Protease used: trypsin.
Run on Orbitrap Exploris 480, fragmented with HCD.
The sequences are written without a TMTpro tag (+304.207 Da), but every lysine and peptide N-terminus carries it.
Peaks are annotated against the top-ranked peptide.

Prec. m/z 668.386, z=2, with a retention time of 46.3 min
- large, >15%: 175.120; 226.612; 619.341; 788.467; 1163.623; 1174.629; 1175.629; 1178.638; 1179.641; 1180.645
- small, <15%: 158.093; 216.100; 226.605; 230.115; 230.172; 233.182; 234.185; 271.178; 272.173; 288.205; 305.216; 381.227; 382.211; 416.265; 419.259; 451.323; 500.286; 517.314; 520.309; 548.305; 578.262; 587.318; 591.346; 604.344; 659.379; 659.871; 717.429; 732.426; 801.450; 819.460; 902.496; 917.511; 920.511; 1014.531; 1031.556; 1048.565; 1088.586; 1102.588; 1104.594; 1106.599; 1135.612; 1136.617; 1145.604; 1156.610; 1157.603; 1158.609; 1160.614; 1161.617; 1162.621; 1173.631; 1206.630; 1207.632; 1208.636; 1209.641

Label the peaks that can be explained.
175.12 -> y1 +R; 288.21 -> y2 +L; 416.27 -> y3 +Q; 517.31 -> y4 +T; 604.34 -> y5 +S; 717.43 -> y6 +L; 788.47 -> y7 +A; 917.51 -> y8 +E; 419.26 -> b1 +N; 548.31 -> b2 +E; 619.34 -> b3 +A; 732.43 -> b4 +L; 819.46 -> b5 +S; 920.51 -> b6 +T; 1048.57 -> b7 +Q; 158.09 -> y1-NH3; 271.18 -> y2-NH3; 500.29 -> y4-NH3; 587.32 -> y5-NH3; 801.45 -> b5-H2O; 902.50 -> b6-H2O; 520.31 -> a2; 591.35 -> a3; 659.38 -> prec-H2O++; 659.87 -> prec-NH3++; 305.22 -> whole tag

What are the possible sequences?
1. NEALSTQLR, near certain

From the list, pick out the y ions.
y1, y2, y3, y4, y5, y6, y7 and y8.

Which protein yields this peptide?
Glutamine--tRNA ligase (Qars1, Q8BML9), residues 26 to 34.